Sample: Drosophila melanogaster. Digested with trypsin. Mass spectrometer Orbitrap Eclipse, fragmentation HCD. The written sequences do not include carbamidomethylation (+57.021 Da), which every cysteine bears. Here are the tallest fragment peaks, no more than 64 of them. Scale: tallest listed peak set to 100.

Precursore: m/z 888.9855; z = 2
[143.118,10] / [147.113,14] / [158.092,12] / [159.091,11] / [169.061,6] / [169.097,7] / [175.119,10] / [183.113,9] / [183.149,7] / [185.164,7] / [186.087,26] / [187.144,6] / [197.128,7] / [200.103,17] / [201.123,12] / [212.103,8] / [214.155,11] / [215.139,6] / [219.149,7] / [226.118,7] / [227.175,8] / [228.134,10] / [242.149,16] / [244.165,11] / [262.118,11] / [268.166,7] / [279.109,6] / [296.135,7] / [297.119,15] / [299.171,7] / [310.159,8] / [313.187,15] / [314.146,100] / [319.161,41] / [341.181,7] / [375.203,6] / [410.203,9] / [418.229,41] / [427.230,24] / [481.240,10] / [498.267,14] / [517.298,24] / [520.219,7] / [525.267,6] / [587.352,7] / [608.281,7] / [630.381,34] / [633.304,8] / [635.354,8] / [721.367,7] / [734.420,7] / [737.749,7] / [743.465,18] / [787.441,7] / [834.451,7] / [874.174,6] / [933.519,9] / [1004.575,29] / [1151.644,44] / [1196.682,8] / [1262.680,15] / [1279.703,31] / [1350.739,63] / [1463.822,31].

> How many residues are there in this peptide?
Residues: 16.

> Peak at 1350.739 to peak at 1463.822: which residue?
The difference is 113.083, which corresponds to leucine or isoleucine (L/I), residue mass 113.084.

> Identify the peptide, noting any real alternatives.
NAQLAQFNFILVVGDK - confident

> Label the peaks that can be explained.
m/z 147.11: y1
m/z 158.09: a2
m/z 169.06: b2-NH3
m/z 186.09: b2
m/z 200.10: int. AQ
m/z 214.16: int. QL-CO
m/z 227.18: int. IL
m/z 242.15: int. QL
m/z 262.12: int. FN
m/z 296.14: b3-H2O
m/z 297.12: b3-NH3
m/z 313.19: int. AQL
m/z 314.15: b3
m/z 319.16: y3
m/z 375.20: int. NFI
m/z 410.20: b4-NH3
m/z 418.23: y4
m/z 427.23: b4
m/z 481.24: b5-NH3
m/z 498.27: b5
m/z 517.30: y5
m/z 630.38: y6
m/z 743.47: y7
m/z 787.44: y14-H2O^2
m/z 1004.58: y9
m/z 1151.64: y10
m/z 1262.68: y11-NH3
m/z 1279.70: y11
m/z 1350.74: y12
m/z 1463.82: y13

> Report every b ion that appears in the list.
b2, b3, b4 and b5.

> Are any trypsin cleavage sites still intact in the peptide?
There are none.

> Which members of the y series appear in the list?
y1, y3, y4, y5, y6, y7, y9, y10, y11, y12 and y13.